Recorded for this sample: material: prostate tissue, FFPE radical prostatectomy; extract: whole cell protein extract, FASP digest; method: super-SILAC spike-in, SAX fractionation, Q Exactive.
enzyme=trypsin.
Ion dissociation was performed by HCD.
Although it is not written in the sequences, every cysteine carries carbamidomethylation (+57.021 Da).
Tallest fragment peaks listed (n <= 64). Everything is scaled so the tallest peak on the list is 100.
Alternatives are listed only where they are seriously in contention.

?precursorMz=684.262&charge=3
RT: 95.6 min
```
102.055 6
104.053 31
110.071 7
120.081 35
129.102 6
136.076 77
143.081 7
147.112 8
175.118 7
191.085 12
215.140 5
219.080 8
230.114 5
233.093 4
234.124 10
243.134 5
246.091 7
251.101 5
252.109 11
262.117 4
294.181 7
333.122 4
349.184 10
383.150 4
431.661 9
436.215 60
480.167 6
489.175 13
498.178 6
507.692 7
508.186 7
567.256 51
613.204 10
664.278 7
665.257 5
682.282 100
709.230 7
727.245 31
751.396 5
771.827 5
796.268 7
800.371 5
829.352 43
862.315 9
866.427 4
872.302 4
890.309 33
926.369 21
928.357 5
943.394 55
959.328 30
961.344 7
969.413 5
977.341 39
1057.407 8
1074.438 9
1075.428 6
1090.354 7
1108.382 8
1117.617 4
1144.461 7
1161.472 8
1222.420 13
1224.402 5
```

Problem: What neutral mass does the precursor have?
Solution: Computed: 2049.764 Da. Method: (m/z − 1.00728) × 3.

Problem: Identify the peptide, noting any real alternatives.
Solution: {"GGHMDDGGYSMNFN[Deamidated]MSSSR": 0.99}

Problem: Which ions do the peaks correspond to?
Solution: 175.118 y1 | 349.184 y3 | 436.215 y4 | 567.256 y5 | 682.282 y6 | 829.352 y7 | 943.394 y8 | 1074.438 y9 | 1161.472 y10 | 252.109 b3 | 383.150 b4 | 498.178 b5 | 613.204 b6 | 727.245 b8 | 890.309 b9 | 977.341 b10 | 489.175 b10++ | 1108.382 b11 | 1222.420 b12 | 664.278 y6-H2O | 665.257 y6-NH3 | 926.369 y8-NH3 | 1057.407 y9-NH3 | 480.167 b5-H2O | 709.230 b8-H2O | 872.302 b9-H2O | 959.328 b10-H2O | 862.315 a9 | 191.085 int. SM-CO | 219.080 int. SM | 233.093 int. YS-H2O | 234.124 int. NF-CO | 246.091 int. MN | 251.101 int. YS | 262.117 int. NF | 333.122 int. SMN | 508.186 int. MNFN[Deamidated] | 104.053 imm(M) | 110.071 imm(H) | 120.081 imm(F) | 136.076 imm(Y)

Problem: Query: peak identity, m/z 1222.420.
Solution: The signal at m/z 1222.420 corresponds to b12, namely the first 12 residues (GGHMDDGGYSMN), charge 1+.

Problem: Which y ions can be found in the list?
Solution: y1, y3, y4, y5, y6, y7, y8, y9 and y10.

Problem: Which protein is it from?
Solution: RNA-binding motif protein, X chromosome (RBMX, P38159), residues 126 to 144 (other genes whose proteins hold it: 1).

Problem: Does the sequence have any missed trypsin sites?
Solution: No.